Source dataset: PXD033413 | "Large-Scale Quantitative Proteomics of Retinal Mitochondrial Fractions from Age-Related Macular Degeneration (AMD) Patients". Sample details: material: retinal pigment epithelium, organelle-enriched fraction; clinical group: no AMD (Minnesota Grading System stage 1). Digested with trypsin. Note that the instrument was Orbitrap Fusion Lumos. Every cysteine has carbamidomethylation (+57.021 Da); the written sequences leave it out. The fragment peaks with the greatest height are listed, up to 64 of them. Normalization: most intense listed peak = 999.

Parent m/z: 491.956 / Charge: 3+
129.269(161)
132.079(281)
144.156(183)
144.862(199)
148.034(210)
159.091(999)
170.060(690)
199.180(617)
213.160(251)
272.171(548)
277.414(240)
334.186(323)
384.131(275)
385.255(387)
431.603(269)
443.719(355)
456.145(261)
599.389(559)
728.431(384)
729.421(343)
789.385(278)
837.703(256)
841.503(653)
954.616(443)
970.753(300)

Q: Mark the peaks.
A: 159.09 [imm(W)], 272.17 [y2], 334.19 [internal-PVH], 385.26 [y3], 599.39 [y5], 728.43 [y6], 841.50 [y7]

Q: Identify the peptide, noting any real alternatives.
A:
* WPVHLLETLLPR - near certain

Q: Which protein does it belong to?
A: Glycogen phosphorylase, muscle form (PYGM, P11217), residues 388 to 399; it is shared, with other genes numbering 1.

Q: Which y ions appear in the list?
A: y2, y3, y5, y6 and y7.

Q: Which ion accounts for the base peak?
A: Peak m/z 159.091 -> imm(W): the immonium ion of tryptophan.

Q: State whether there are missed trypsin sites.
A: None.